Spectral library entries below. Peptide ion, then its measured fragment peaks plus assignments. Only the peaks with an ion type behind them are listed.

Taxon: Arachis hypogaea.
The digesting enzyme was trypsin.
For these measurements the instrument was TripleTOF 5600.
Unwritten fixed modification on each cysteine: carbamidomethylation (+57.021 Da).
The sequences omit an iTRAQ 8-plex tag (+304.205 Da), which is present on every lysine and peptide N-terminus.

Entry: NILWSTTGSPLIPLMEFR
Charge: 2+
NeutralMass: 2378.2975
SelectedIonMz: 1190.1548
peaks:
  - mz: 175.12
    I: 148
    ion: "y1"
  - mz: 322.19
    I: 263
    ion: "y2"
  - mz: 419.25
    I: 1000
    ion: "b1"
  - mz: 504.34
    I: 246
    ion: "a2"
  - mz: 532.34
    I: 472
    ion: "b2"
  - mz: 645.43
    I: 392
    ion: "b3"
  - mz: 775.40
    I: 174
    ion: "y6-NH3"
  - mz: 792.40
    I: 593
    ion: "y6"
  - mz: 831.48
    I: 246
    ion: "b4"
  - mz: 918.54
    I: 288
    ion: "b5"
  - mz: 1115.64
    I: 203
    ion: "y9"
  - mz: 1120.63
    I: 169
    ion: "b7"
  - mz: 1181.63
    I: 288
    ion: "precursor-NH3++"
  - mz: 1259.69
    I: 173
    ion: "y11"
  - mz: 1260.71
    I: 144
    ion: "y11 M+1"
  - mz: 1264.68
    I: 317
    ion: "b9"
  - mz: 1360.76
    I: 187
    ion: "y12"
  - mz: 1461.80
    I: 160
    ion: "y13"
  - mz: 1474.85
    I: 162
    ion: "b11"
Confidence in the match: 0.99

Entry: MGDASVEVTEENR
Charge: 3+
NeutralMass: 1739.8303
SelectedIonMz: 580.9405
peaks:
  - mz: 158.09
    I: 86
    ion: "y1-NH3"
  - mz: 175.12
    I: 265
    ion: "y1"
  - mz: 183.11
    I: 104
    ion: "internal-VT-H2O"
  - mz: 201.12
    I: 195
    ion: "internal-VT"
  - mz: 203.10
    I: 115
    ion: "internal-TE-CO"
  - mz: 229.12
    I: 85
    ion: "internal-VE"
  - mz: 231.10
    I: 132
    ion: "internal-TE"
  - mz: 272.14
    I: 192
    ion: "y2-NH3"
  - mz: 289.16
    I: 385
    ion: "y2"
  - mz: 305.22
    I: 98
    ion: "cleaved tag"
  - mz: 418.21
    I: 288
    ion: "y3"
  - mz: 436.25
    I: 375
    ion: "b1"
  - mz: 493.28
    I: 114
    ion: "b2"
  - mz: 529.24
    I: 88
    ion: "y4-H2O"
  - mz: 547.24
    I: 272
    ion: "y4"
  - mz: 608.30
    I: 962
    ion: "b3"
  - mz: 648.29
    I: 1000
    ion: "y5"
  - mz: 651.34
    I: 91
    ion: "a4"
  - mz: 679.35
    I: 247
    ion: "b4"
  - mz: 747.37
    I: 457
    ion: "y6"
  - mz: 748.36
    I: 897
    ion: "b5-H2O"
  - mz: 749.35
    I: 151
    ion: "b5-H2O M+1"
  - mz: 766.37
    I: 386
    ion: "b5"
  - mz: 858.39
    I: 106
    ion: "y7-H2O"
  - mz: 865.44
    I: 172
    ion: "b6"
  - mz: 876.42
    I: 397
    ion: "y7"
  - mz: 994.49
    I: 151
    ion: "b7"
Confidence in the match: 0.99

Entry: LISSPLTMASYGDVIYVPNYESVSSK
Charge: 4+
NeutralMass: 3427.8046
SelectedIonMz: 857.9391
peaks:
  - mz: 136.08
    I: 629
    ion: "Imm-Y"
  - mz: 212.10
    I: 315
    ion: "internal-PN"
  - mz: 418.29
    I: 1000
    ion: "b1"
  - mz: 451.32
    I: 507
    ion: "y1"
  - mz: 531.38
    I: 475
    ion: "b2"
  - mz: 538.35
    I: 370
    ion: "y2"
  - mz: 600.40
    I: 220
    ion: "b3-H2O"
  - mz: 618.41
    I: 265
    ion: "b3"
  - mz: 625.38
    I: 565
    ion: "y3"
  - mz: 687.43
    I: 236
    ion: "b4-H2O"
  - mz: 705.44
    I: 464
    ion: "b4"
  - mz: 724.45
    I: 153
    ion: "y4"
  - mz: 811.47
    I: 256
    ion: "y5"
  - mz: 915.60
    I: 201
    ion: "b6"
  - mz: 940.53
    I: 156
    ion: "y6"
  - mz: 998.63
    I: 219
    ion: "b7-H2O"
  - mz: 1016.63
    I: 563
    ion: "b7"
  - mz: 1129.64
    I: 182
    ion: "b8-H2O"
  - mz: 1218.70
    I: 299
    ion: "b9"
  - mz: 1287.75
    I: 191
    ion: "b10-H2O"
  - mz: 1314.69
    I: 173
    ion: "y9"
  - mz: 1315.71
    I: 236
    ion: "y9 M+1"
Confidence in the match: 0.99

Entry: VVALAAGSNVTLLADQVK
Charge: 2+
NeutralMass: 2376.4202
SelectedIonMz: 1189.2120
peaks:
  - mz: 305.21
    I: 86
    ion: "cleaved tag"
  - mz: 404.29
    I: 146
    ion: "b1"
  - mz: 451.32
    I: 164
    ion: "y1"
  - mz: 503.35
    I: 243
    ion: "b2"
  - mz: 574.38
    I: 251
    ion: "b3"
  - mz: 678.44
    I: 113
    ion: "y3"
  - mz: 687.47
    I: 202
    ion: "b4"
  - mz: 694.41
    I: 62
    ion: "y10-NH3++"
  - mz: 737.44
    I: 67
    ion: "y11-H2O++"
  - mz: 758.51
    I: 48
    ion: "b5"
  - mz: 793.47
    I: 86
    ion: "y4"
  - mz: 829.53
    I: 192
    ion: "b6"
  - mz: 864.49
    I: 86
    ion: "y5"
  - mz: 886.55
    I: 60
    ion: "b7"
  - mz: 1180.18
    I: 84
    ion: "precursor-H2O++"
  - mz: 1180.73
    I: 76
    ion: "precursor-NH3++"
  - mz: 1191.71
    I: 76
    ion: "y8"
  - mz: 1400.84
    I: 66
    ion: "b12"
  - mz: 1404.85
    I: 60
    ion: "y10"
  - mz: 2377.43
    I: 1000
    ion: "precursor"
Confidence in the match: 0.99